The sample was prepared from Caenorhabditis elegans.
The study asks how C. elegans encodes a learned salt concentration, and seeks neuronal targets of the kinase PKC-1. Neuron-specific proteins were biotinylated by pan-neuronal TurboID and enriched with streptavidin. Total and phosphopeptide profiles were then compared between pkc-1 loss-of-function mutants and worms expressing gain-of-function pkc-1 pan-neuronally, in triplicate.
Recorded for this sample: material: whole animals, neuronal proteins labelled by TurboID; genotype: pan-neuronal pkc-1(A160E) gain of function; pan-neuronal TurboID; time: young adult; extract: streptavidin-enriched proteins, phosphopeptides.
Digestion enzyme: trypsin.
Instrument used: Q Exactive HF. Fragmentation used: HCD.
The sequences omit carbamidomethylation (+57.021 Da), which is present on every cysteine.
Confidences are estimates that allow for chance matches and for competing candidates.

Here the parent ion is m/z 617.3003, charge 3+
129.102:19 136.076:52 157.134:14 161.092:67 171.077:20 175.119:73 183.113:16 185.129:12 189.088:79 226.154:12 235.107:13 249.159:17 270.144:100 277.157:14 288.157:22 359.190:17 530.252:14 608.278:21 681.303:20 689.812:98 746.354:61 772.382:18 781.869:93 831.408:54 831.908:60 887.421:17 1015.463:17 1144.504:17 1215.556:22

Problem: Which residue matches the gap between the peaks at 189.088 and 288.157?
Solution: The spacing comes out at 99.069. That corresponds to valine (V), residue mass 99.068.

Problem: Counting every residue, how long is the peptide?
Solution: The peptide is 16 residues long.

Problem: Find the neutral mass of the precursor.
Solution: Result 1848.879 Da; calc: (m/z − 1.00728) × 3.

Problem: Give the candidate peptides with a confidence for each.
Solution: TSVAIYAEQDKNSMHR, 0.99

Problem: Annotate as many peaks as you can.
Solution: imm. Y (136.076), internal AI-CO (157.134), a2 (161.092), b2-H2O (171.077), y1 (175.119), internal AI (185.129), b2 (189.088), internal YA (235.107), internal IY-CO (249.159), b3-H2O (270.144), internal IY (277.157), b3 (288.157), b4 (359.190), y4 (530.252), y10 2+ (608.278), y11-NH3 2+ (681.303), y11 2+ (689.812), y12 2+ (746.354), y6 (772.382), y13 2+ (781.869), y14 2+ (831.408), y14 2+ 13C (831.908), y7 (887.421), y8 (1015.463), y9 (1144.504), y10 (1215.556)